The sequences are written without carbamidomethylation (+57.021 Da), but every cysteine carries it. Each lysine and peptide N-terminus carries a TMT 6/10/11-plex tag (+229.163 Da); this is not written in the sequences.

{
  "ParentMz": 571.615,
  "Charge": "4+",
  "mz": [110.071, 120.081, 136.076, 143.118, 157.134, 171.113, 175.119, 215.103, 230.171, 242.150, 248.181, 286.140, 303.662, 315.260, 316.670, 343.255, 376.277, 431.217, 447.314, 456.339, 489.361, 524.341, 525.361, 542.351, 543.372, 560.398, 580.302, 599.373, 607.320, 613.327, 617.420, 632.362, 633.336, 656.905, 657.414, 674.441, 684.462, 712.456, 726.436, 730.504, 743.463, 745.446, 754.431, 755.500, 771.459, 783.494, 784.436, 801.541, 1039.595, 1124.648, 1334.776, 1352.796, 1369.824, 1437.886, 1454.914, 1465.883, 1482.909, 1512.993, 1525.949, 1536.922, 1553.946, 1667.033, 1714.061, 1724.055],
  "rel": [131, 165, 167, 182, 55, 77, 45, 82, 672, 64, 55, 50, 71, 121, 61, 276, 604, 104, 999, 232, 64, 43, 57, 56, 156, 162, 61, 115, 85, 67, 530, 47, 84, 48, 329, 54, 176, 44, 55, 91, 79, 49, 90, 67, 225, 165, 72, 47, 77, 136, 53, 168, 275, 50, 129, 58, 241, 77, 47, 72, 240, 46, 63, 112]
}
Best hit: ILSNNPSKGLALGIAK
Assignment confidence: secure
Molecular formula: C95[13C]12H186N23[15N]3O27 | Share of listed intensity explained: 76% | From protein: Glutathione synthetase (GSS, P48637) | Position in protein: 179-194 | Protein's organism: Homo sapiens | Measured neutral mass: 2282.431 Da | Residues the ladder does not order: P6-K8
Peak annotations: {"143.118": "GL-CO internal", "171.113": "GL internal", "230.171": "tag ion", "242.150": "GLA internal", "315.260": "a(1)", "343.255": "b(1)", "376.277": "y(1)", "447.314": "y(2)", "456.339": "b(2)", "524.341": "PSK-H2O internal", "525.361": "b(3)-H2O", "542.351": "PSK internal", "543.372": "b(3)", "560.398": "y(3)", "599.373": "PSKG internal", "617.420": "y(4)", "656.905": "b(8)++", "657.414": "b(4)", "712.456": "PSKGL internal", "730.504": "y(5)", "743.463": "a(5)", "754.431": "b(5)-NH3", "771.459": "b(5)", "783.494": "PSKGLA internal", "801.541": "y(6)", "1352.796": "b(9)-NH3", "1369.824": "b(9)", "1454.914": "a(10)", "1465.883": "b(10)-NH3", "1482.909": "b(10)", "1512.993": "y(11)", "1525.949": "a(11)", "1536.922": "b(11)-NH3", "1553.946": "b(11)", "1667.033": "b(12)", "1724.055": "b(13)"}

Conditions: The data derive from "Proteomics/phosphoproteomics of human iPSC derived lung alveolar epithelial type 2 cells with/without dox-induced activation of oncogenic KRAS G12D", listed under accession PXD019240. The biological material was derived from Homo sapiens. Sample conditions: strain: iPSC line with NKX2-1 GFP and SFTPC tdTomato reporters; material: iPSC-derived alveolar epithelial type 2 cells; genotype: doxycycline-inducible KRAS G12D in AAVS1; extract: whole proteome; tmt mix: doxycycline vs vehicle. Cleaved with trypsin. Analysis was carried out on Q Exactive HF-X. The software merged each recognised isotope cluster into one peak at charge 1.